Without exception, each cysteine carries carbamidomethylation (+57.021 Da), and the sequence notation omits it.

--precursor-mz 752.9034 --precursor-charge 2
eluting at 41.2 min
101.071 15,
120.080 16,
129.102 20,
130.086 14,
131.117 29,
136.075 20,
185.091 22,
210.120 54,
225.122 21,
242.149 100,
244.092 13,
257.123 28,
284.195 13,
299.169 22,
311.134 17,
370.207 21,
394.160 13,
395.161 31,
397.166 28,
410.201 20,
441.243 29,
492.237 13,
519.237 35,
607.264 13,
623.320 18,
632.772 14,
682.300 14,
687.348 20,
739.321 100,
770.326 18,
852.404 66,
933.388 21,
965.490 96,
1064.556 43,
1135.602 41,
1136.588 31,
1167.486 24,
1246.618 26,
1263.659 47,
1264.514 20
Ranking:
1) IQQAVLLGYNEEK (99%)
Theoretical neutral mass: 1503.7933 Da
Precursor mass error: -0.7 ppm
Share of listed intensity explained: 68%
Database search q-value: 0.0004
Protein match: Uncharacterized protein LOC116290938 (LOC116290938, A0A6P8HMQ5)
Position in protein: 76-88
Specificity: one end was not made by the enzyme
Fragment assignments:
m/z 101.071: imm. Q
m/z 129.102: y1-H2O
m/z 130.086: y1-NH3
m/z 136.075: imm. Y
m/z 225.122: b2-NH3
m/z 242.149: b2
m/z 244.092: internal-NE
m/z 257.123: internal-QQ
m/z 284.195: internal-AVL
m/z 299.169: internal-QAV
m/z 370.207: b3
m/z 441.243: b4
m/z 519.237: y4
m/z 623.320: y11-H2O^2
m/z 682.300: y5
m/z 687.348: y12-H2O^2
m/z 739.321: y6
m/z 852.404: y7
m/z 965.490: y8
m/z 1064.556: y9
m/z 1135.602: y10
m/z 1246.618: y11-NH3
m/z 1263.659: y11

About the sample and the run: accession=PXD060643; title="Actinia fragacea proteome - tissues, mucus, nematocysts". Taxon: Actinia fragacea. The peptides come from proteins digested with trypsin. Tandem mass spectra were obtained on Q Exactive HF.